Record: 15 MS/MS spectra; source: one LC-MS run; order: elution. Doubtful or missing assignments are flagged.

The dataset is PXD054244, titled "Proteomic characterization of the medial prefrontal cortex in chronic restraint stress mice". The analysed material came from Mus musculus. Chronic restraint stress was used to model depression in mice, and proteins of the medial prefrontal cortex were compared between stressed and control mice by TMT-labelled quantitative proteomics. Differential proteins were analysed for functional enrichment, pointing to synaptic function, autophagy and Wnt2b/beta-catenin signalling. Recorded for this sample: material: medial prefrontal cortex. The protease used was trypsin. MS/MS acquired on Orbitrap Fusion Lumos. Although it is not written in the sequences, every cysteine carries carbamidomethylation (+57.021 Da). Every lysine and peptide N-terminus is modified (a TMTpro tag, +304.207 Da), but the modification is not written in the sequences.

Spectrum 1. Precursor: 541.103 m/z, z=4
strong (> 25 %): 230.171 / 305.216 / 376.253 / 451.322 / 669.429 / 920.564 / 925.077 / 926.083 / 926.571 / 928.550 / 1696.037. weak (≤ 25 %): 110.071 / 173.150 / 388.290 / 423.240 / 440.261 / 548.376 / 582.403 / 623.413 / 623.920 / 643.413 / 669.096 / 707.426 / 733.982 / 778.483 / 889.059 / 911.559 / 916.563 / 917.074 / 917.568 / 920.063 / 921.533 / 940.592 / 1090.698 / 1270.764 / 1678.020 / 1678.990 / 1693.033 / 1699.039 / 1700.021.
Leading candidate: KGQENLKK - 0.60
Observed mass: 2160.383 Da
Fragment matches: y1 at 451.322, b7-H2O at 1693.033, tag ion at 305.216

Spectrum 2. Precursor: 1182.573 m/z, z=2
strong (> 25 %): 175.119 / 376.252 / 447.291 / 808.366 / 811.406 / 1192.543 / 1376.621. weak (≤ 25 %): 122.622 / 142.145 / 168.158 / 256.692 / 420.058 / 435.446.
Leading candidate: AAPWGSNPSPSAESTQAMDR - 0.90
Formula: C93[13C]7H155N27[15N]2O35S; Matched intensity: 68%; Bond coverage: 6 of 19; Organism: Mus musculus; Observed mass: 2363.131 Da
Fragment matches: y1 at 175.119, y7 at 808.366, y11 at 1192.543, y13 at 1376.621, b1 at 376.252, b2 at 447.291

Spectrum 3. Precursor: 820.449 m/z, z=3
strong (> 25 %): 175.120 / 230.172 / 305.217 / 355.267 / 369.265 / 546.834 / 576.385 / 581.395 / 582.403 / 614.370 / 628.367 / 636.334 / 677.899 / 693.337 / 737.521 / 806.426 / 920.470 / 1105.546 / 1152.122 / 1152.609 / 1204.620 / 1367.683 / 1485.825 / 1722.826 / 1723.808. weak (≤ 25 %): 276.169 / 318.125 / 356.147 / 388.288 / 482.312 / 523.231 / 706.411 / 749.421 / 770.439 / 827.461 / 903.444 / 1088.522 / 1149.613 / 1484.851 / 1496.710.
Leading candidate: KPEEYVGQNIGLSTCR - 0.99
Formula: C94[13C]14H177N25[15N]4O33S; Matched intensity: 60%; Bond coverage: 11 of 15; Organism: Mus musculus; Observed mass: 2458.325 Da
Fragment matches: y1 at 175.120, y4 at 523.231, y6 at 693.337, y7 at 806.426, y8 at 920.470, y10 at 1105.546, y11 at 1204.620, y12 at 1367.683, y13 at 1496.710, y15 at 1722.826, b1 at 737.521, b1^2 at 369.265, b3^2 at 482.312, b4^2 at 546.834, b5^2 at 628.367, b6^2 at 677.899, b7^2 at 706.411, b8^2 at 770.439, b9^2 at 827.461, y2-NH3 at 318.125, y8-NH3 at 903.444, y10-NH3 at 1088.522, internal PEE at 356.147, tag ion at 305.217

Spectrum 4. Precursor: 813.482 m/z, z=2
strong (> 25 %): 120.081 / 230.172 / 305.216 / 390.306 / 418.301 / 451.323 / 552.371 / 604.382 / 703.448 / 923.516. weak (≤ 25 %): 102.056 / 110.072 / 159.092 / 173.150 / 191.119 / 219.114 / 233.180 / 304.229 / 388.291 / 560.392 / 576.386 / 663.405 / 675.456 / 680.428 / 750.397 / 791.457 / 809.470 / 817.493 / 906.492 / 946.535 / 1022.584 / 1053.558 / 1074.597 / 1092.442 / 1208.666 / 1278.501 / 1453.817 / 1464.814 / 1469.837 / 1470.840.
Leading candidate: IWVNEQTK - 0.99
Formula: C62[13C]14H122N14[15N]4O20; Matched intensity: 70%; Bond coverage: 7 of 7; Organism: Mus musculus; Observed mass: 1624.949 Da
Fragment matches: y1 at 451.323, y2 at 552.371, y3 at 680.428, y4 at 809.470, y5 at 923.516, y6 at 1022.584, y7 at 1208.666, b1 at 418.301, b2 at 604.382, b3 at 703.448, b4 at 817.493, b5 at 946.535, b6 at 1074.597, y3-NH3 at 663.405, y4-H2O at 791.457, y5-NH3 at 906.492, a1 at 390.306, a2 at 576.386, a3 at 675.456, E immonium at 102.056, W immonium at 159.092, tag ion at 305.216

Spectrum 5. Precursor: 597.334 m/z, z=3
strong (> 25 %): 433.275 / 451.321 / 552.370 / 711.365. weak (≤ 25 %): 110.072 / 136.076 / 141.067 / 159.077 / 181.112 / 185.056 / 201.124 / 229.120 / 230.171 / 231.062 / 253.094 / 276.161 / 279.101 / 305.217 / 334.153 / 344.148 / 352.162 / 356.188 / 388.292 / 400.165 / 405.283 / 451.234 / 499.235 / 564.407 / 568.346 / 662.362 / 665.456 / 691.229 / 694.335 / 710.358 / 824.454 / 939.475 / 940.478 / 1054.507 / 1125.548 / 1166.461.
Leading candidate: QYDIDDAITK - 0.99
Formula: C67[13C]14H130N14[15N]4O26; Matched intensity: 77%; Bond coverage: 8 of 9; Organism: Mus musculus; Observed mass: 1788.980 Da
Fragment matches: y1 at 451.321, y2 at 552.370, y3 at 665.456, b1 at 433.275, b3 at 711.365, b4 at 824.454, b5 at 939.475, b6 at 1054.507, b7 at 1125.548, b3-NH3 at 694.335, a1 at 405.283, a2 at 568.346, internal DI-CO at 201.124, internal DI at 229.120, internal DD at 231.062, internal YD at 279.101, internal DID at 344.148, Y immonium at 136.076, tag ion at 305.217, b5 13C at 940.478

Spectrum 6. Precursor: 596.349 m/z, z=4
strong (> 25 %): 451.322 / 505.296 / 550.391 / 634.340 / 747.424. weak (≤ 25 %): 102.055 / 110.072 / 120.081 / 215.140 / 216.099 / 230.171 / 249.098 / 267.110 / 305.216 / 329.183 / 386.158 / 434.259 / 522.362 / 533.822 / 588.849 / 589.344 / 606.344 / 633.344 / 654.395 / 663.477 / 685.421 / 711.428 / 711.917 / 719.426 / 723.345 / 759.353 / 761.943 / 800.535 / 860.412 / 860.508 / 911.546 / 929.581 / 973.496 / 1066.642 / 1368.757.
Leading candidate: EAELLTNLQHEHIVK - 0.99
Formula: C94[13C]14H178N24[15N]4O31; Matched intensity: 88%; Bond coverage: 12 of 14; Observed mass: 2381.367 Da
Fragment matches: y1 at 451.322, y2 at 550.391, y3 at 663.477, y4 at 800.535, y5 at 929.581, y6 at 1066.642, y6^2 at 533.822, y8^2 at 654.395, y10^2 at 761.943, b1 at 434.259, b2 at 505.296, b3 at 634.340, b4 at 747.424, b5 at 860.508, y7-H2O^2 at 588.849, y7-NH3^2 at 589.344, a3 at 606.344, a4 at 719.426, internal LT at 215.140, internal TN at 216.099, internal HE-H2O at 249.098, internal HE at 267.110, internal LTN at 329.183, E immonium at 102.055, H immonium at 110.072, tag ion at 305.216

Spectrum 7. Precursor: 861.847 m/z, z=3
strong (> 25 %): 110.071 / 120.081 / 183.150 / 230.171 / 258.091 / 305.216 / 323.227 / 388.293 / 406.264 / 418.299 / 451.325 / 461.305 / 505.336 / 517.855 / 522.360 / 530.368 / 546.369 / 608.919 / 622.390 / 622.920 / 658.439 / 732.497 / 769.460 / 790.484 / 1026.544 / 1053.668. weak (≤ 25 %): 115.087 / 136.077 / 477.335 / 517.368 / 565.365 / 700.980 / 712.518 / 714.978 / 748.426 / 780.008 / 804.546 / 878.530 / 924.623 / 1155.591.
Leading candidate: TVPKPIALEPCFGNK - 0.99
Formula: C100[13C]21H198N22[15N]6O30S; Matched intensity: 46%; Bond coverage: 11 of 14; Organism: Mus musculus; Observed mass: 2582.519 Da
Fragment matches: y1 at 451.325, y2 at 565.365, y3 at 622.390, y4 at 769.460, y6 at 1026.544, y7 at 1155.591, b1 at 406.264, b2 at 505.336, b4^2 at 517.855, b6^2 at 622.920, b7^2 at 658.439, b8^2 at 714.978, a2 at 477.335, internal PKPIAL at 924.623, F immonium at 120.081, tag ion at 305.216

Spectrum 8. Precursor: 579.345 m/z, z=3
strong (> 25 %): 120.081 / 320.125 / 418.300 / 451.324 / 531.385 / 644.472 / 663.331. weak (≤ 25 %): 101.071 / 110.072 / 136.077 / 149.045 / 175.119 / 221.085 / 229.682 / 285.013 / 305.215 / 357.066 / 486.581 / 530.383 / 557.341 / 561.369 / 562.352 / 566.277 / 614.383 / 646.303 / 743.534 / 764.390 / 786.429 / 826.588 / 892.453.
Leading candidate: ILIVTQTPPYMR - 0.99
Formula: C74[13C]7H135N17[15N]2O20S; Matched intensity: 48%; Bond coverage: 8 of 11; Organism: Mus musculus; Observed mass: 1735.013 Da
Fragment matches: y1 at 175.119, y4 at 566.277, y5 at 663.331, y6 at 764.390, b1 at 418.300, b2 at 531.385, b3 at 644.472, b4 at 743.534, y5-NH3 at 646.303, b5-H2O at 826.588, Q immonium at 101.071, Y immonium at 136.077, tag ion at 305.215

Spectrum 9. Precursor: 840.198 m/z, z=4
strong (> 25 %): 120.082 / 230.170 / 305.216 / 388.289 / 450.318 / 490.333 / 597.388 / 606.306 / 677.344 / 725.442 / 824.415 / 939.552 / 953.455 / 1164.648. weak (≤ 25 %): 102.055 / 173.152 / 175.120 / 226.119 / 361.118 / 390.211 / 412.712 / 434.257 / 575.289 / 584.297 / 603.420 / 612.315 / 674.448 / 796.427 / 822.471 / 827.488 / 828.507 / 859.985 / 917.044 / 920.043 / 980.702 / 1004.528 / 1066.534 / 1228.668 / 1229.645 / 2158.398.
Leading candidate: EGDAFELTCEAIGKPQPVM(+15.99)VTWVR - 0.90
Formula: C137[13C]14H239N33[15N]4O44S2; Matched intensity: 58%; Bond coverage: 8 of 23; Organism: Mus musculus; Observed mass: 3356.763 Da
Fragment matches: y1 at 175.120, y10 at 1228.668, b1 at 434.257, b3 at 606.306, b4 at 677.344, b5 at 824.415, b6 at 953.455, b7 at 1066.534, y10-CH4SO at 1164.648, y11-NH3^2 at 822.471, internal PQ at 226.119, internal CEA at 361.118, internal GK at 490.333, internal IGK at 603.420, E immonium at 102.055, F immonium at 120.082, tag ion at 305.216

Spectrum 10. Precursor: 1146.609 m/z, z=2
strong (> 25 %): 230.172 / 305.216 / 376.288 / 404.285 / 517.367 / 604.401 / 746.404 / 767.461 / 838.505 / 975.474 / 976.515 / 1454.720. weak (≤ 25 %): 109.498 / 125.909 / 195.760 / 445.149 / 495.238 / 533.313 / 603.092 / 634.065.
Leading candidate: VLSYAPGPLDNDMQQLAR - 0.90
Formula: C94[13C]7H163N25[15N]2O31S; Matched intensity: 73%; Bond coverage: 7 of 17; Organism: Mus musculus; Observed mass: 2291.203 Da
Fragment matches: y6 at 746.404, y8 at 975.474, y13 at 1454.720, b1 at 404.285, b2 at 517.367, b3 at 604.401, b4 at 767.461, b5 at 838.505, a1 at 376.288, tag ion at 305.216

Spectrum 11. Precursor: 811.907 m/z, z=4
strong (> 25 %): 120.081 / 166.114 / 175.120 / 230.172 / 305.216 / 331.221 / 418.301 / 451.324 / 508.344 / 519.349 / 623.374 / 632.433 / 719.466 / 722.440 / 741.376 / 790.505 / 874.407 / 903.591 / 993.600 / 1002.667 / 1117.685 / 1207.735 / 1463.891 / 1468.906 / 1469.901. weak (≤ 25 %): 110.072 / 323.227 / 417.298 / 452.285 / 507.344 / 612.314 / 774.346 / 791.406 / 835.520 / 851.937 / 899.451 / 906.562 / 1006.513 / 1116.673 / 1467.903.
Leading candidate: FCFDVEAVDRPGVITMQALSEEDRR - 0.60
Observed mass: 3243.599 Da
Fragment matches: y1 at 175.120, y2 at 331.221, y2^2 at 166.114, b1 at 452.285, b2 at 612.314, b4 at 874.407, y6-NH3 at 774.346, b3-H2O at 741.376, F immonium at 120.081, tag ion at 305.216

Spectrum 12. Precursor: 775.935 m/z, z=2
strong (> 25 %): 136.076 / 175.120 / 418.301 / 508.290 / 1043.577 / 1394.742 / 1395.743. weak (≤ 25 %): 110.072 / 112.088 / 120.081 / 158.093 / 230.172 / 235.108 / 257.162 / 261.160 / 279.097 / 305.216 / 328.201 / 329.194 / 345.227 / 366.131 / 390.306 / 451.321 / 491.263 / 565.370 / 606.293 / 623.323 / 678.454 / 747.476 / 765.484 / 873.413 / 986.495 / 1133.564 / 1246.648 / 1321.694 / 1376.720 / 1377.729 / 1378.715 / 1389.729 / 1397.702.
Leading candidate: LFLSYDYAVR - 0.99
Formula: C68[13C]7H112N14[15N]2O19; Matched intensity: 65%; Bond coverage: 8 of 9; Organism: Mus musculus; Observed mass: 1549.855 Da
Fragment matches: y1 at 175.120, y3 at 345.227, y4 at 508.290, y5 at 623.323, y7 at 873.413, y8 at 986.495, y9 at 1133.564, b1 at 418.301, b2 at 565.370, b3 at 678.454, b4 at 765.484, b6 at 1043.577, y1-NH3 at 158.093, y2-NH3 at 257.162, y3-NH3 at 328.201, y4-NH3 at 491.263, y5-NH3 at 606.293, b4-H2O at 747.476, a1 at 390.306, internal YA at 235.108, internal FL at 261.160, internal YD at 279.097, internal SYD at 366.131, R-NH3 immonium at 112.088, F immonium at 120.081, Y immonium at 136.076, tag ion at 305.216

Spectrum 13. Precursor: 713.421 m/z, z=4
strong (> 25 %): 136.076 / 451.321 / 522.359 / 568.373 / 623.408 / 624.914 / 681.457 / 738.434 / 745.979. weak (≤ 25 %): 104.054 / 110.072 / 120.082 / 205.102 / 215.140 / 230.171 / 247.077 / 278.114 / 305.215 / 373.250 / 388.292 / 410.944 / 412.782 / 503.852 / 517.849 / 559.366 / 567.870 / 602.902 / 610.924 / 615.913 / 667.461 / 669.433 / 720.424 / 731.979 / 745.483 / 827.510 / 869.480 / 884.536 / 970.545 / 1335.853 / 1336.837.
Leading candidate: SKPLTLLEYNLTMDTAK - 0.99
Formula: C110[13C]21H219N23[15N]6O37S; Matched intensity: 82%; Bond coverage: 13 of 16; Organism: Mus musculus; Observed mass: 2849.655 Da
Fragment matches: y1 at 451.321, y2 at 522.359, y3 at 623.408, y4 at 738.434, y5 at 869.480, b2^2 at 412.782, b4^2 at 517.849, b5^2 at 568.373, b6^2 at 624.914, b7^2 at 681.457, b8^2 at 745.979, b9^2 at 827.510, b10^2 at 884.536, y4-H2O at 720.424, b5-H2O^2 at 559.366, b6-H2O^2 at 615.913, internal LT at 215.140, internal MD at 247.077, internal YN at 278.114, M immonium at 104.054, Y immonium at 136.076, tag ion at 305.215

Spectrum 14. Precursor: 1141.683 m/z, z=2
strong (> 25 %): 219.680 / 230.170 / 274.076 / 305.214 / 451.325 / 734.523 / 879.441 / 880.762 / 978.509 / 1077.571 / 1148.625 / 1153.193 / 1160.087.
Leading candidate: TQEDTVVALSVTGILK - 0.90
Formula: C89[13C]14H178N20[15N]4O32; Matched intensity: 60%; Bond coverage: 6 of 15; Organism: Mus musculus; Observed mass: 2281.351 Da
Fragment matches: y1 at 451.325, y4 at 734.523, b5 at 879.441, b6 at 978.509, b7 at 1077.571, b8 at 1148.625

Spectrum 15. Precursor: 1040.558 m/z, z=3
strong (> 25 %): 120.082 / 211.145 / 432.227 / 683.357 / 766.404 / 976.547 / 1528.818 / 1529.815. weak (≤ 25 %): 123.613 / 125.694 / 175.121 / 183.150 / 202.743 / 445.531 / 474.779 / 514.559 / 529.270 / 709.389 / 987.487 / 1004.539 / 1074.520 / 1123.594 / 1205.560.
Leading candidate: EFGAGPLFNQILPLLMSPTLEDQER - 0.90
Formula: C135[13C]7H224N32[15N]2O42S; Matched intensity: 63%; Bond coverage: 8 of 24; Organism: Mus musculus; Observed mass: 3118.652 Da
Fragment matches: y1 at 175.121, y3 at 432.227, y8 at 987.487, y9 at 1074.520, y10 at 1205.560, b4 at 709.389, b5 at 766.404, b7 at 976.547, internal PL-CO at 183.150, internal PL at 211.145, F immonium at 120.082